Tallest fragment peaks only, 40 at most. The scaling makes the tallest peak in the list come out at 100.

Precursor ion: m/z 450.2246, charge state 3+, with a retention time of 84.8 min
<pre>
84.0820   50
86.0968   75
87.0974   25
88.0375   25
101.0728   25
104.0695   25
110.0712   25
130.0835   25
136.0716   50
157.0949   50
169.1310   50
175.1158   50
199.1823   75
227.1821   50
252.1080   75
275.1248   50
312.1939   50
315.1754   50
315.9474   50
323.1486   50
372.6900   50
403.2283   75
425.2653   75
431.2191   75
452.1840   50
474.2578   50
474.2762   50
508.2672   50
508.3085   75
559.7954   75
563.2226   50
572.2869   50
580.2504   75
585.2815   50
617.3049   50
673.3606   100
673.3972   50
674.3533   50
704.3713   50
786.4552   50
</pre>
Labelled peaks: y1 +R at 175.1158 | y3 +IH at 425.2653 | y4 +M(ox) at 572.2869 | y10 2+ at 617.3049 | b2 +NH at 252.1080 | b3 +A at 323.1486 | b4 +E at 452.1840 | b5 +Q at 580.2504 | b5-NH3 at 563.2226 | immonium L/I at 86.0968 | immonium Q at 101.0728 | immonium H at 110.0712
Top hit: NHAEQPVM(ox)IHR picked at isotope +1 [0.99]
Modified residues: oxidation on M8
Elemental formula: C56H90N20O17S
Bond coverage: 8 of 10
Source protein: Threonine--tRNA ligase (thrS, P56071)
Position in protein: 477-487
Precursor neutral mass: 1347.652 Da (M+1 peak)

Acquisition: Recorded for this sample: organism: Helicobacter pylori. The sample was digested using trypsin.